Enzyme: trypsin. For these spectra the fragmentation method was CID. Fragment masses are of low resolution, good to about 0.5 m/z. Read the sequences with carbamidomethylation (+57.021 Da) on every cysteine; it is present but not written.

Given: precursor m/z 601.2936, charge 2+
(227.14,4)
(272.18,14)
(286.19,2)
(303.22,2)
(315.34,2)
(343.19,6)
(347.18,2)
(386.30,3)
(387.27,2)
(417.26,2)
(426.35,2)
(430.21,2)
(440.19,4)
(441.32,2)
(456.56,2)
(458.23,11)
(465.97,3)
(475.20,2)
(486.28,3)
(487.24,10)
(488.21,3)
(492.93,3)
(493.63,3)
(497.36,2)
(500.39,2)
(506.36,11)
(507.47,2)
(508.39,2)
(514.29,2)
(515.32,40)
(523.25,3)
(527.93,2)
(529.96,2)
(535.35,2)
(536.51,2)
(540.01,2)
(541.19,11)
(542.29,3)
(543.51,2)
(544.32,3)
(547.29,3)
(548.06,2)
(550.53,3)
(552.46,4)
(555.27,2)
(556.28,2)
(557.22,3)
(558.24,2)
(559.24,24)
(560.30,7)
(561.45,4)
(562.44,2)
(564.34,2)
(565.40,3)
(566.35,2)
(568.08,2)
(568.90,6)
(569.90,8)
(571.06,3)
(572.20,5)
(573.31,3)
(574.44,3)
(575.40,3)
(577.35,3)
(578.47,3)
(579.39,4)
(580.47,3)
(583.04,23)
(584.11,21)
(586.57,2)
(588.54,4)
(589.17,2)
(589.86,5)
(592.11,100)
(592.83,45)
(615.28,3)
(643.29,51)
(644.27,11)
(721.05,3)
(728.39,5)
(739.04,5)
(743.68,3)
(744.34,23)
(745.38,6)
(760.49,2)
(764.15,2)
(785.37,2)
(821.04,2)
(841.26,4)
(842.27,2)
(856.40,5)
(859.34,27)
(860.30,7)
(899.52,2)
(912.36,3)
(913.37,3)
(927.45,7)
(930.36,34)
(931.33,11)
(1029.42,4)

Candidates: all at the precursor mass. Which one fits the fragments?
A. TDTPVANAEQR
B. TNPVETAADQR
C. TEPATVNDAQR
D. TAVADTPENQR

Candidate D: TAVADTPENQR.

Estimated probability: 0.99
Peak identities: b3 at 272.18 | b4 at 343.19 | y3 at 417.26 | b5-18 at 440.19 | b5 at 458.23 | y9-18(2+) at 506.36 | y9(2+) at 515.32 | b6-18 at 541.19 | b6-18 isotope at 542.29 | b6 at 559.24 | b6 isotope at 560.30 | prec-18(2+) at 592.11 | y5 at 643.29 | y5 isotope at 644.27 | y6 at 744.34 | y6 isotope at 745.38 | b8 at 785.37 | y7 at 859.34 | y7 isotope at 860.30 | y8-18 at 912.36 | y8 at 930.36 | y8 isotope at 931.33 | y9 at 1029.42